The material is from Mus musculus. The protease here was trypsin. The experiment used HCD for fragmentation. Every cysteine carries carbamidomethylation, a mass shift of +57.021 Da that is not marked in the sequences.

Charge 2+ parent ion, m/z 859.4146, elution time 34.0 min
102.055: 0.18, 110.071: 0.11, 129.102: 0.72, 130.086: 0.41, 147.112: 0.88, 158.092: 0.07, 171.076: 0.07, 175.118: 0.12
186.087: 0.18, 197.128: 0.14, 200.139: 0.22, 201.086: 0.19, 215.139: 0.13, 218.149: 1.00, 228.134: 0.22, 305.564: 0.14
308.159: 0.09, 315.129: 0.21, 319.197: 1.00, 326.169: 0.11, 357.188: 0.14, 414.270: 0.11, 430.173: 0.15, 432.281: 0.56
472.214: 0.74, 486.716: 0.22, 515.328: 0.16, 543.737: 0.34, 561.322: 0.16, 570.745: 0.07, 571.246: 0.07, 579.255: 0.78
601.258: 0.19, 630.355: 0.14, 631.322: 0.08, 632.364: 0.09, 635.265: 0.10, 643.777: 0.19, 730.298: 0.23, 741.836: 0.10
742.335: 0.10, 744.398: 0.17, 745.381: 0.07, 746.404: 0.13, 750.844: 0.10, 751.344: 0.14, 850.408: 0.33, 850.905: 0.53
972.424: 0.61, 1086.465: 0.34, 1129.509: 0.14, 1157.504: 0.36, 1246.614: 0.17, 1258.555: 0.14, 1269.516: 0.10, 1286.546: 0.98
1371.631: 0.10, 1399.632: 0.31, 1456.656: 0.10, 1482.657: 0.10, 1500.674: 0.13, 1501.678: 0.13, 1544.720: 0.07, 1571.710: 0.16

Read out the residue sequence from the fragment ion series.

Precursor: m/z 859.4146; charge: 2+; neutral mass: 1716.815 Da.

y series, read from the C-terminus, starting from water plus a proton (19.018):
y1 147.112: +128.094 = K
y2 218.149: +71.037 = A
y3 319.197: +101.048 = T
y4 432.281: +113.084 = L/I
y5 561.322: +129.041 = E
y6 632.364: +71.042 = A
y7 746.404: +114.040 = N
y(n) 1246.614: +500.210 = a stretch that the mass alone does not identify
Step from the last y ion to MH+: 471.21 = a stretch that the mass alone does not identify

b ladder, read from the N-terminal end, beginning with a proton (1.007):
b(n) 357.188: +356.181 = a stretch that the mass alone does not identify
b(n) 472.214: +115.026 = D
b(n) 601.258: +129.044 = E
b(n) 730.298: +129.040 = E
b(n) 972.424: +242.126 = perhaps E + L/I, or K + N (order unknown)
b(n) 1086.465: +114.041 = N
b(n) 1157.504: +71.039 = A
b(n) 1286.546: +129.042 = E
b(n) 1399.632: +113.086 = L/I
b(n) 1500.674: +101.042 = T
b(n) 1571.710: +71.036 = A
Gap between the last b ion and the whole peptide (MH+, less water): 128.10 = K

From these steps alone: [356.181]DEE[242.126]NAELTAK. I and L are not distinguished.

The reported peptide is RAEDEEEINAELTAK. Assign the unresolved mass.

356.181 = RAE (calculated 356.181)
242.126 = EI (calculated 242.127)
Its calculated mass is 1716.817 Da, and the precursor gives 1716.815.

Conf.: 99%
Fragment ions: 218.15 = y2, 319.20 = y3, 1286.55 = b11, 147.11 = y1, 579.26 = b10^2+, 472.21 = b4, 129.10 = y1-18, 972.42 = b8, 432.28 = y4, 850.91 = p-17^2+, 130.09 = y1-17, 1157.50 = b10, 543.74 = b9^2+, 1086.47 = b9, 850.41 = p-18^2+, 1399.63 = b12, 730.30 = b6, 200.14 = y2-18, 228.13 = internal IN, 486.72 = b8^2+, 315.13 = internal NAE, 643.78 = b11^2+, 201.09 = internal AE, 601.26 = b5, 186.09 = internal NA, 102.06 = E immonium, 1246.61 = y11, 1571.71 = b14, 561.32 = y5, 430.17 = b7^2+, 357.19 = b3, 197.13 = internal LT-18, 1129.51 = a10, 751.34 = b13^2+ isotope, 1258.56 = a11, 1501.68 = b13 isotope, 746.40 = y7, 1500.67 = b13, 215.14 = internal LT, 414.27 = y4-18, 750.84 = b13^2+, 1371.63 = a12, 1482.66 = b13-18, 635.27 = b11-17^2+, 742.34 = b13-17^2+, 1269.52 = b11-17, 741.84 = b13-18^2+, 632.36 = y6, 571.25 = b10-17^2+ isotope, 158.09 = internal NA-28, 570.75 = b10-17^2+